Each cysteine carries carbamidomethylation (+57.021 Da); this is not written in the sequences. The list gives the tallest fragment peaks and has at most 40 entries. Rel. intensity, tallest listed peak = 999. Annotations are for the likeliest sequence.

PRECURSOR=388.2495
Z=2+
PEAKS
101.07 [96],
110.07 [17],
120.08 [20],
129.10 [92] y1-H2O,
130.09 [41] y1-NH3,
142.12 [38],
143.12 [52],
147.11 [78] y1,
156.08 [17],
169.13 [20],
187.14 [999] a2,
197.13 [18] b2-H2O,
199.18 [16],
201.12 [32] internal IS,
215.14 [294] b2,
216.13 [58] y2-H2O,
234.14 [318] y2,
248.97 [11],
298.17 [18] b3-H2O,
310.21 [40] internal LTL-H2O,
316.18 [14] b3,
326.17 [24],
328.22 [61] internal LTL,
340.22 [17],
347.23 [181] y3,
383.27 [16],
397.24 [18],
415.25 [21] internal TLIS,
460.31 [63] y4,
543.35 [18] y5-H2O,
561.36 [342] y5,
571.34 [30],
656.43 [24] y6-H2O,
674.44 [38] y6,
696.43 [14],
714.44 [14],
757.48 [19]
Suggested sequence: TLTLISK
ID confidence: 98%
PTMs: none
Chemical formula: C35H66N8O11
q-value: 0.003

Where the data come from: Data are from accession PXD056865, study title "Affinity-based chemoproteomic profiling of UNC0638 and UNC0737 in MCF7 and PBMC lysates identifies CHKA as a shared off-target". The sample is from Homo sapiens. Affinity-based chemoproteomics was used to find protein targets of the G9a/GLP inhibitor UNC0638 and its inactive control UNC0737. A biotinylated UNC0638 analogue on streptavidin beads enriched binders from MCF7 or PBMC lysates pre-incubated with DMSO, UNC0638 or UNC0737 as competitors. Sample details: strain: peripheral blood mononuclear cells; material: whole cell lysate; extract: affinity pull-down on immobilised UNC0965 (biotinylated UNC0638). Digestion was done with trypsin. Instrument: Q Exactive. Note that fragments of known charge are reported as if singly charged.